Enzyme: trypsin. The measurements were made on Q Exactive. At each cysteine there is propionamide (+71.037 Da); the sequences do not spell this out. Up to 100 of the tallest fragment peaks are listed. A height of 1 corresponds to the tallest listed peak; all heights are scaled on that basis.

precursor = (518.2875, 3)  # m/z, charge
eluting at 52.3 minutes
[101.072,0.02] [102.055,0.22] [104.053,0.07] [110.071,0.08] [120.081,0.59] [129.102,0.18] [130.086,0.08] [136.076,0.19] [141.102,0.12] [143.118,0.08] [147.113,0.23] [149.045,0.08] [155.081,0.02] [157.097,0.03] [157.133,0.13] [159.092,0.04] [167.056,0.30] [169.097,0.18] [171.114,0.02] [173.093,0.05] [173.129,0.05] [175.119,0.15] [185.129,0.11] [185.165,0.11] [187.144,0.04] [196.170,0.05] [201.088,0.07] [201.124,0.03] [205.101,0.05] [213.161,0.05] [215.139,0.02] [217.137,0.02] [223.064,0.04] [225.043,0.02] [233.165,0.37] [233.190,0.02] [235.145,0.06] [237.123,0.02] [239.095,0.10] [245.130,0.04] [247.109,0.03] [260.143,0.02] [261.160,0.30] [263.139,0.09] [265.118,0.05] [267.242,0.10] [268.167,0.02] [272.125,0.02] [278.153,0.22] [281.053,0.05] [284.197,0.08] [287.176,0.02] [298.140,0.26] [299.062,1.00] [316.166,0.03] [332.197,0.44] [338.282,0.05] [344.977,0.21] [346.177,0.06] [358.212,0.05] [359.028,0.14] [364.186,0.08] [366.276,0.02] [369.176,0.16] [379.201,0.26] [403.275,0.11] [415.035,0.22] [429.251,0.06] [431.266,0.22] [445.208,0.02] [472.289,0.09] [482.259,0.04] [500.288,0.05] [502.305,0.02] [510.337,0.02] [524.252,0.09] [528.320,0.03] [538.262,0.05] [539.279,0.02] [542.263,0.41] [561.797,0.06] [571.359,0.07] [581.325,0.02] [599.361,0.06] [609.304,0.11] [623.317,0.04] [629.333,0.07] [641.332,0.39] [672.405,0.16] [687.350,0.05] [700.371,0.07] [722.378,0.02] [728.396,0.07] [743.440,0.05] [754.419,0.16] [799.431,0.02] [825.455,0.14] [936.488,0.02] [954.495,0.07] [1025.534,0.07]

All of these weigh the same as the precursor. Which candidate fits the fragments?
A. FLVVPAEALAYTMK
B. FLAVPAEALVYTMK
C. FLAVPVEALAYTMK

Choose B, FLAVPAEALVYTMK.

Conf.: 99%
Annotated peaks:
mz,ion
120.081,immonium F
332.197,b(3)
542.263,y(4)
641.332,y(5)
233.165,a(2)
261.160,b(2)
379.201,y(3)
298.140,internal PAE
147.113,y(1)
431.266,b(4)
278.153,y(2)
102.055,immonium E
136.076,immonium Y
129.102,y(1)-H2O
169.097,internal PA
369.176,internal PAEA
754.419,y(6)
825.455,y(7)
157.133,internal LA-CO
141.102,internal PA-CO
185.129,internal LA
185.165,internal LV-CO
524.252,y(4)-H2O
263.139,internal VY
364.186,internal VYT
130.086,y(1)-NH3
143.118,internal AV-CO
284.197,internal LAV
1025.534,y(9)
728.396,b(7)
201.088,internal AE
104.053,immonium M
954.495,y(8)
571.359,a(6)
561.797,y(10)(2+)
346.177,internal VYT-H2O
599.361,b(6)
235.145,internal VY-CO
265.118,internal YT
173.093,internal AE-CO
213.161,internal LV
482.259,internal PAEAL
623.317,y(5)-H2O
247.109,internal YT-H2O
528.320,b(5)
171.114,internal AV
260.143,y(2)-H2O
799.431,b(8)
581.325,internal PAEALV
936.488,y(8)-H2O
272.125,internal AEA
268.167,internal AVP
237.123,internal YT-CO